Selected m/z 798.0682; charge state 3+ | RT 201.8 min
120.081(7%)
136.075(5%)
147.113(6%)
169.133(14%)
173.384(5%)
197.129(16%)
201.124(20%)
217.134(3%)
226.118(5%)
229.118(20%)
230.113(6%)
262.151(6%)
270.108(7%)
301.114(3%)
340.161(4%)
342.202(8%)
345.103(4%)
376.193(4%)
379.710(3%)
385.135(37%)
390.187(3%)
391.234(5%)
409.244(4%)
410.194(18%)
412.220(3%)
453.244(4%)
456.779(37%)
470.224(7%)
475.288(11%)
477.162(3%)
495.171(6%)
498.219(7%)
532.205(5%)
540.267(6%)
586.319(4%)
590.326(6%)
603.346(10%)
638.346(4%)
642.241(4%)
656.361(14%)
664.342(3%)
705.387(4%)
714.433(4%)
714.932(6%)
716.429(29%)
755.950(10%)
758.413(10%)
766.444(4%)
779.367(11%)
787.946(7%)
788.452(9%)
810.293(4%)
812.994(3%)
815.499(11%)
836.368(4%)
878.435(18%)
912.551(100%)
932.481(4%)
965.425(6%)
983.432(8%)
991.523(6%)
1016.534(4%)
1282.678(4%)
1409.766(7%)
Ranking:
1) DLLSEYDFPGDDIPVIQGSALK (very likely)
Modified residues: none
Elemental formula: C108H166N24O37
Calculated monoisotopic mass: 2391.1846 Da
Cleavages seen: 10 of 21
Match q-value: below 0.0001
Assigned peaks:
* 912.551 = y9
* 456.779 = y9++
* 385.135 = int PGDD
* 716.429 = y7
* 201.124 = a2
* 229.118 = b2
* 197.129 = int PV
* 169.133 = int PV-CO
* 815.499 = y8
* 475.288 = y5
* 603.346 = y6
* 342.202 = b3
* 983.432 = b8
* 270.108 = int PGD
* 1409.766 = y14
* 498.219 = int PGDDI
* 120.081 = imm. F
* 495.171 = int SEYD
* 147.113 = y1
* 540.267 = b5-H2O
* 965.425 = b8-H2O
* 136.075 = imm. Y
* 705.387 = y14++
* 586.319 = y6-NH3
* 836.368 = b7

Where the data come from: Conditions of this sample: organism: human gut microbiota; material: fecal microbes (stool). Cleaved with trypsin. How were the spectra acquired? On Orbitrap Fusion, using HCD.